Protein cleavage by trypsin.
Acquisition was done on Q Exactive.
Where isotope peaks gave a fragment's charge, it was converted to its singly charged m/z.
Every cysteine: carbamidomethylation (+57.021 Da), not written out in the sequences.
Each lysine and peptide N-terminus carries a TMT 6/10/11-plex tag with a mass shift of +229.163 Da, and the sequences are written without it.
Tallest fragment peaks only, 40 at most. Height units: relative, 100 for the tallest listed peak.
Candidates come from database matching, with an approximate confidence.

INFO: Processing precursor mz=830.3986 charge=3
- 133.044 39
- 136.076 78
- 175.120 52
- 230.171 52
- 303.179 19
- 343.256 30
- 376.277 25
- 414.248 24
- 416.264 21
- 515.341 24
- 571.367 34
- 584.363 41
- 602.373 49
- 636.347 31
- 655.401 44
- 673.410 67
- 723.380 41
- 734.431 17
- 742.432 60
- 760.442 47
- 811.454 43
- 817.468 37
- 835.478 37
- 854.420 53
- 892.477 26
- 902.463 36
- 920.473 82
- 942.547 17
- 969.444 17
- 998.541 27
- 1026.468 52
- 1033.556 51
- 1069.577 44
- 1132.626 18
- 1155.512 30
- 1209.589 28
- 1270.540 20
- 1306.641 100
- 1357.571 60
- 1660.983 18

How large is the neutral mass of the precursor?
Take the m/z, subtract 1.00728, multiply what remains by 3, and you get 2488.174 Da.

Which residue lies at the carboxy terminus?
R = arginine.

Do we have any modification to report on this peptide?
Modifications to report: none.

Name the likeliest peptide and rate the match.
LTASASCLVSDEGDMSGYLQR - 99%

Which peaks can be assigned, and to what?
{"175.12": "y1", "303.18": "y2", "416.26": "y3", "636.35": "y5", "723.38": "y6", "854.42": "y7", "969.44": "y8", "1026.47": "y9", "1155.51": "y10", "1270.54": "y11", "1357.57": "y12", "343.26": "b1", "515.34": "b3", "602.37": "b4", "673.41": "b5", "760.44": "b6", "920.47": "b7", "1033.56": "b8", "1132.63": "b9", "584.36": "b4-18", "655.40": "b5-18", "742.43": "b6-18", "902.46": "b7-18", "892.48": "a7", "133.04": "imm. C(cam)", "136.08": "imm. Y", "230.17": "intact tag"}

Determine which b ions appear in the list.
b1, b3, b4, b5, b6, b7, b8 and b9.